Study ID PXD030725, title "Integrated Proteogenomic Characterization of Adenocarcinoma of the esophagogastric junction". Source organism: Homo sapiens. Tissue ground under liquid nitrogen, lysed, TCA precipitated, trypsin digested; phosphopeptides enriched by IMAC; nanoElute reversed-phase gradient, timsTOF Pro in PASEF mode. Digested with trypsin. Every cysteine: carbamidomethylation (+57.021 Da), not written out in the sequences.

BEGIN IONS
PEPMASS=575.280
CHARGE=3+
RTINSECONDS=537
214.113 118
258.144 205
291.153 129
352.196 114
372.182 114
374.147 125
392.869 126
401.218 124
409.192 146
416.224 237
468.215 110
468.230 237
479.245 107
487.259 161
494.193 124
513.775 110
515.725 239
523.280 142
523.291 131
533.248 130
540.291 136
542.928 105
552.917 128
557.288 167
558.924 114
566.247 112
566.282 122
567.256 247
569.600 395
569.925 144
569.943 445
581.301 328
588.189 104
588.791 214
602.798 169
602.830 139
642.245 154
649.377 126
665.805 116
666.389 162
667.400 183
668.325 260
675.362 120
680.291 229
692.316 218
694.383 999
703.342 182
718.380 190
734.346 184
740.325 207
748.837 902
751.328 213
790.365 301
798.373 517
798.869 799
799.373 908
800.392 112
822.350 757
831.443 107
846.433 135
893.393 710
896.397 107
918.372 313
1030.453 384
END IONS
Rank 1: KVDTHIHAAACMNQK
Chance of being right: 0.99
Next best: none
Modified residues: only the fixed ones
Chemical formula: C71H118N24O22S2
Intensity explained: 62%
Bond coverage: 10 of 14
Observed mass: 1722.818 Da
Assigned peaks:
m/z 694.383: b6
m/z 799.373: y14++ iso2
m/z 748.837: y13++
m/z 798.869: y14++ iso1
m/z 822.350: y7
m/z 893.393: y8
m/z 798.373: y14++
m/z 569.600: precursor-NH3+++
m/z 1030.453: y9
m/z 581.301: b5
m/z 668.325: b12++
m/z 515.725: y9++
m/z 416.224: b7++
m/z 680.291: y5
m/z 751.328: y6
m/z 740.325: y13-NH3++
m/z 258.144: y2-NH3
m/z 602.798: b11++
m/z 666.389: a6
m/z 487.259: b9++
m/z 291.153: b5++
m/z 374.147: internal MNQ
m/z 214.113: b4-NH3++
m/z 352.196: internal THI
m/z 372.182: y3-NH3
m/z 513.775: b10-H2O++
m/z 831.443: b7